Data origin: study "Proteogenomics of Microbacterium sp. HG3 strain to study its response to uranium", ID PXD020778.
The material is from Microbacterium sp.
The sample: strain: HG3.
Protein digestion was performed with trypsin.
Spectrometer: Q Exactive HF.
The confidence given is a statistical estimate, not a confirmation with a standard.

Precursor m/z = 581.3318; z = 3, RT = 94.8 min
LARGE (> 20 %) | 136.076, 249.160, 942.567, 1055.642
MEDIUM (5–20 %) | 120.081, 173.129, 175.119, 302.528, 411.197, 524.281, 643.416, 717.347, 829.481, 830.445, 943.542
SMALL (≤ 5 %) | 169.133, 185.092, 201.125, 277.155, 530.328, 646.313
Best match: YITTAHLIADIELLR
Reliability: very high
PTMs: none
Calculated mass: 1740.9774 Da
Share of listed intensity explained: 74%
Bond coverage: 7 of 14
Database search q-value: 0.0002
Observed mass: 1740.974 Da
Order not shown by the fragments: Y1-I2, T3-H6, A9-D10, E12-L14
Labelled peaks: y1 = 175.119, y4 = 530.328, y5 = 643.416, y7 = 829.481, y8 = 942.567, y9 = 1055.642, b2 = 277.155, a2 = 249.160, internal-TTAH = 411.197, imm(Y) = 136.076